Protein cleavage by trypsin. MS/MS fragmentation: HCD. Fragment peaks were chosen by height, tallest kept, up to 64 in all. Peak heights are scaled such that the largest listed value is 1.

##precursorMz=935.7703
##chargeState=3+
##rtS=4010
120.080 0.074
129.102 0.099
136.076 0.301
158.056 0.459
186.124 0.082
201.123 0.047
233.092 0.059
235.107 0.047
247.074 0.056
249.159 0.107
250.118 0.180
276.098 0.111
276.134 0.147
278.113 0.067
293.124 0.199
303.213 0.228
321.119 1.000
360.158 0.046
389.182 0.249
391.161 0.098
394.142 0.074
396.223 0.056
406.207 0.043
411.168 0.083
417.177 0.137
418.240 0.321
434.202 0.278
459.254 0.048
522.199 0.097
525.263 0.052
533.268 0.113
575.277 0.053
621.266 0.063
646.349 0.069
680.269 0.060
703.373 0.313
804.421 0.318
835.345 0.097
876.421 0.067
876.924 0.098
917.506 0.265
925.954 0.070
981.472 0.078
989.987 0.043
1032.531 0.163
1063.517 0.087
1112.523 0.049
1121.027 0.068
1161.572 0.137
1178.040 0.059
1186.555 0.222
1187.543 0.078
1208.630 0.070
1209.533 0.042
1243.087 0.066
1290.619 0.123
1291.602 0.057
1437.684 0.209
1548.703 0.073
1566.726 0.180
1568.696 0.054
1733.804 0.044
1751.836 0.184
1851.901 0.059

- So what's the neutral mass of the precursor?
  The expression (m/z − 1.00728) × 3 evaluates to 2804.289 Da.

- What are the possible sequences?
  (+43.01)-NYIMDFQVGKEFEEDLTGIDDRK
Confidence in the match: very strong, 99%

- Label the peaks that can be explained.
  imm F at 120.080 | y1-18 at 129.102 | imm Y at 136.076 | b1 at 158.056 | internal GK at 186.124 | internal MD at 247.074 | internal FQ at 276.134 | a2 at 293.124 | y2 at 303.213 | b2 at 321.119 | internal IMD at 360.158 | internal DFQ at 391.161 | internal MDF at 394.142 | a3 at 406.207 | b3-17 at 417.177 | y3 at 418.240 | b3 at 434.202 | y8(2+) at 459.254 | internal MDFQ at 522.199 | y4 at 533.268 | y5 at 646.349 | b5 at 680.269 | y6 at 703.373 | y7 at 804.421 | y15(2+) at 876.421 | y15(2+) M+1 at 876.924 | y8 at 917.506 | y16(2+) at 925.954 | y17-17(2+) at 981.472 | y17(2+) at 989.987 | y9 at 1032.531 | y18(2+) at 1063.517 | y19-17(2+) at 1112.523 | y19(2+) at 1121.027 | y10 at 1161.572 | y20-17(2+) at 1178.040 | y20(2+) at 1186.555 | y21(2+) at 1243.087 | y11 at 1290.619 | y12 at 1437.684 | y13-18 at 1548.703 | y13 at 1566.726 | y15 at 1751.836

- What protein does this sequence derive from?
  Retinol-binding protein 1 (RBP1, P09455), residues 60 to 82.